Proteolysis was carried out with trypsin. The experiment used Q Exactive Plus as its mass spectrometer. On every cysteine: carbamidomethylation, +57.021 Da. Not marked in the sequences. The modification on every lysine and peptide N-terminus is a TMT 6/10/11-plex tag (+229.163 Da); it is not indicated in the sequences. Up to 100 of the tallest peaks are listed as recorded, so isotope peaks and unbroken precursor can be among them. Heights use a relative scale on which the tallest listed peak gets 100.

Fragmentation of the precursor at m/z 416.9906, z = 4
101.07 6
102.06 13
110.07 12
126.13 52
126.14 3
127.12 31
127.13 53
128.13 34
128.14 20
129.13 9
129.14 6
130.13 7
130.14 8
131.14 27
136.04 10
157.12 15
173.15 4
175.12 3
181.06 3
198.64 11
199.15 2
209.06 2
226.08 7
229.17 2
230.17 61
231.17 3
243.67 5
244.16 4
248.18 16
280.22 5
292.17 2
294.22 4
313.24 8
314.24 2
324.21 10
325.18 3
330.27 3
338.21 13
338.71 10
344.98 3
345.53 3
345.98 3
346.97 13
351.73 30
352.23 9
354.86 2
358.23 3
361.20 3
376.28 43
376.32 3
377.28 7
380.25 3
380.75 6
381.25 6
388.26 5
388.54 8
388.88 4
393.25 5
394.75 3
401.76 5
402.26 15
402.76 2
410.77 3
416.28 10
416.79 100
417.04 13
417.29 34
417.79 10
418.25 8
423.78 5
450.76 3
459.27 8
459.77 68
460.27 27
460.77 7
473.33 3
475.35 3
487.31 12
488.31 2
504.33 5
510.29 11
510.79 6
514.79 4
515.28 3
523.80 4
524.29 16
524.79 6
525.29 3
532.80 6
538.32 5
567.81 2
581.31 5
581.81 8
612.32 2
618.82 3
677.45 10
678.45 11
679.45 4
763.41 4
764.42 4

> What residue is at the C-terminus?
Lysine [K].

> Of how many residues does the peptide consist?
Number of residues: 8.

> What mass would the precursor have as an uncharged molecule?
With 1.00728 as the proton mass, (m/z − 1.00728) × 4 = 1663.933 Da.

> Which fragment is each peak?
y1 376.28 | y2 504.33 | b1(2+) 294.22 | b2(2+) 351.73 | b3(2+) 402.26 | b4(2+) 459.77 | b5(2+) 524.29 | b6(2+) 581.31 | y2-NH3 487.31 | y2-NH3(2+) 244.16 | b3-H2O(2+) 393.25 | b4-H2O(2+) 450.76 | b5-H2O(2+) 515.28 | imm Q 101.07 | imm E 102.06 | whole tag 230.17 | reporter 126.13 | reporter 126.14 | reporter 127.12 | reporter 127.13 | reporter 128.13 | reporter 128.14 | reporter 129.13 | reporter 129.14 | reporter 130.13 | reporter 130.14 | reporter 131.14 | whole tag iso1 231.17 | b2(2+) iso1 352.23 | y1 iso1 377.28 | b3(2+) iso1 402.76 | b4(2+) iso1 460.27 | b4(2+) iso2 460.77 | y2-NH3 iso1 488.31 | b5(2+) iso1 524.79 | b5(2+) iso2 525.29

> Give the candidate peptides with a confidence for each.
KDTDENQK
Confidence: almost certain

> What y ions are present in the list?
y1 and y2.

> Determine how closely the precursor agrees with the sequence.
Calculated m/z: 416.9910; error: -1.0 ppm.